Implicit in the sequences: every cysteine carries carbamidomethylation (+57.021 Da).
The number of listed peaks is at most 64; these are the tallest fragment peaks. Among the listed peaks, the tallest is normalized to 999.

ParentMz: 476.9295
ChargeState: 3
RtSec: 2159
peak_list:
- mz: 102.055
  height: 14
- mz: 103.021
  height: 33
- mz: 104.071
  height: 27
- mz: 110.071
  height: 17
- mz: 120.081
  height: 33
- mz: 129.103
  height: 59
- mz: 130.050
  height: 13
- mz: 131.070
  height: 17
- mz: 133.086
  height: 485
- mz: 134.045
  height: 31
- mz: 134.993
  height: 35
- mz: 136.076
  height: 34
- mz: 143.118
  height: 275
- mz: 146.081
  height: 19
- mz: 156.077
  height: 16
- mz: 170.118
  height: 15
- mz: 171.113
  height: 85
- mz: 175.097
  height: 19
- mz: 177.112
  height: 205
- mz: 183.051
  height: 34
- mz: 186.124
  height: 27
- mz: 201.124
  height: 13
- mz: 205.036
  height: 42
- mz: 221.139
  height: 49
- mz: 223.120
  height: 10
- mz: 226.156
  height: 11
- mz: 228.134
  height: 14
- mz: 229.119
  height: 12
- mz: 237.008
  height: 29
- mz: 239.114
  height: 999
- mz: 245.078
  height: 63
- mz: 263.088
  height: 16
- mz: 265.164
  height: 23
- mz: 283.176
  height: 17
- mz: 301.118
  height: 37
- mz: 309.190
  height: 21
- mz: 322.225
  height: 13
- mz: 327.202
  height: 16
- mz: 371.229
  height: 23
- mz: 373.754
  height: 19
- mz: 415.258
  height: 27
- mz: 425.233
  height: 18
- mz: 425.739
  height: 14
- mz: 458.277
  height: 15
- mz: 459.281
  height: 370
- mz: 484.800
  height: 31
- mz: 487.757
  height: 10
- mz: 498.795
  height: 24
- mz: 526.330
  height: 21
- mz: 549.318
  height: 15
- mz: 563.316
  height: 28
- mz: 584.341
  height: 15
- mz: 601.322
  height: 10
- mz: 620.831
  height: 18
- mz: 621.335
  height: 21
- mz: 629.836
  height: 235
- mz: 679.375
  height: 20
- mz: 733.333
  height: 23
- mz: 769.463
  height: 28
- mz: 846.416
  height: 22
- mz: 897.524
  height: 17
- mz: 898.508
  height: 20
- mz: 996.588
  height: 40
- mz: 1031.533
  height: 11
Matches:
  AVGGLGKLGKDAVED | high
PTMs: none
Share of listed intensity explained: 24%
Cleavages seen: 10 of 14
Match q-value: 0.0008
Protein: Dermcidin (DCD, P81605)
Taxon: Homo sapiens
Order not shown by the fragments: G4-L5, G9-D11, A12-V13
Fragment assignments: 102.055 -> imm E; 134.045 -> y1; 143.118 -> a2; 171.113 -> b2; 228.134 -> b3; 245.078 -> y2-H2O; 263.088 -> y2; 283.176 -> b7-H2O(2+); 327.202 -> internal-VGGL; 487.757 -> y9(2+); 498.795 -> b11(2+); 601.322 -> y12(2+); 620.831 -> y13-H2O(2+); 621.335 -> y13-NH3(2+); 629.836 -> y13(2+); 679.375 -> y14(2+); 733.333 -> y7; 846.416 -> y8; 996.588 -> b11; 1031.533 -> y10

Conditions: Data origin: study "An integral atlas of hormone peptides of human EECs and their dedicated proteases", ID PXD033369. Material from Homo sapiens was analysed. Sample details: genotype: wild type. Was there a digestion step? No, the peptides were measured without protease treatment. The spectra were recorded on Orbitrap Exploris 480.